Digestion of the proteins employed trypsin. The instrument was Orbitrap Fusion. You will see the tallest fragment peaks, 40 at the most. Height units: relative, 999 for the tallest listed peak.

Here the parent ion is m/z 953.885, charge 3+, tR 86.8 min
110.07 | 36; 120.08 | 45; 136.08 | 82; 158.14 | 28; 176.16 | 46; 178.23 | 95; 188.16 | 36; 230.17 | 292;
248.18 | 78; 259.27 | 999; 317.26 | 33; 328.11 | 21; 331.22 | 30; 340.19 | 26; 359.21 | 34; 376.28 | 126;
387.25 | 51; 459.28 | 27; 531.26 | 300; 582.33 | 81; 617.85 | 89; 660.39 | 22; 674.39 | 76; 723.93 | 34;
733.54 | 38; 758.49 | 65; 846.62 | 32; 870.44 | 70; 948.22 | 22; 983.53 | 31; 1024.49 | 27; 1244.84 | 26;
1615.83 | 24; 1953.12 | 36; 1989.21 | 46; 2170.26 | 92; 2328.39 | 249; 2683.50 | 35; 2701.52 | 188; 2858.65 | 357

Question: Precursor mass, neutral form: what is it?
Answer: (m/z − 1.00728) × 3 = 2858.633 Da.

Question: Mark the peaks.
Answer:
376.28: y1+ +K(tmt)
733.54: y2+ +K(tmt)
846.62: y3+ +L
1244.84: y7+
758.49: y9++ +RD
359.21: b1+ +(tmt)-E
531.26: b3+ +GD
870.44: b6+ +PLE
983.53: b7+ +I
1615.83: b12+
331.22: a1+
948.22: parent-NH3+++
340.19: PLE internal
120.08: imm(F)
230.17: tag ion

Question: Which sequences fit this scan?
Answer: (tmt)-EGDPLEIFVDRDGEVILK(tmt)K(tmt)
Match probability: 99%
Runners-up: none

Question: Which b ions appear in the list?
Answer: b1, b3, b6, b7 and b12.

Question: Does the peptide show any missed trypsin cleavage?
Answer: 2, after R11 and K18.

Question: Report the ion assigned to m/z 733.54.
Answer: m/z 733.54: y2+, the last 2 residues (KK), charge 1+.

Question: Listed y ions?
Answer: y1, y2, y3, y7 and y9.